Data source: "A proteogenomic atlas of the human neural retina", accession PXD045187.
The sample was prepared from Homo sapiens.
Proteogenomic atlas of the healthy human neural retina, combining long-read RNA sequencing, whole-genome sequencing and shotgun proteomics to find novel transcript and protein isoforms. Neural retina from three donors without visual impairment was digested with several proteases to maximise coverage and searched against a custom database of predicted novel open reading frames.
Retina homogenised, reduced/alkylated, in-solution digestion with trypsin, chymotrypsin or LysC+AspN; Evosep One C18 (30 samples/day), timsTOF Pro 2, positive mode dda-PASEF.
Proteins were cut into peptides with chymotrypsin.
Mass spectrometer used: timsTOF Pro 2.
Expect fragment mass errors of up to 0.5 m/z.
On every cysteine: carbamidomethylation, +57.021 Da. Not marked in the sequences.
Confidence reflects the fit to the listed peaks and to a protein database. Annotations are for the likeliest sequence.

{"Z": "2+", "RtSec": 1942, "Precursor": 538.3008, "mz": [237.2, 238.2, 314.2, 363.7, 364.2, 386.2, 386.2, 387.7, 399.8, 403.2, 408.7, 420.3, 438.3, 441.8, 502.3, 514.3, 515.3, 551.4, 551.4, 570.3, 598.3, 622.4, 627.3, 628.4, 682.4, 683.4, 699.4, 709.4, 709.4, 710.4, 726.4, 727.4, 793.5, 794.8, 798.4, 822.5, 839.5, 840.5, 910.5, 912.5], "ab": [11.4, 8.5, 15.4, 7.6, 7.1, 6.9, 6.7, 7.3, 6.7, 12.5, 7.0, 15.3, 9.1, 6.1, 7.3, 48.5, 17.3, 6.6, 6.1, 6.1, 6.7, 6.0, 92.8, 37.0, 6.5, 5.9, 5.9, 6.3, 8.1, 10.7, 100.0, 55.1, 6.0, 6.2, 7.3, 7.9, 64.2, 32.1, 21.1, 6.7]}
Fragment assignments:
- 237.2: y2
- 386.2: b3
- 514.3: b4
- 627.3: b5
- 314.2: b5 2+
- 726.4: b6
- 839.5: b7
- 420.3: b7 2+
- 910.5: b8
- 709.4: b6-NH3
- 822.5: b7-NH3
- 515.3: b4 M+1
- 628.4: b5 M+1
- 727.4: b6 M+1
- 840.5: b7 M+1
Call: KCPQIVIAF, confident, 99%
Modified residues: only the fixed ones | Molecular formula: C50H82N12O12S | Calculated mass: 1074.5896 Da | Error: -2.4 ppm | Explained intensity: 75% | Bond coverage: 6 of 8 | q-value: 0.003 | Cleavage: one end was not made by the enzyme | Residues the ladder does not order: K1-P3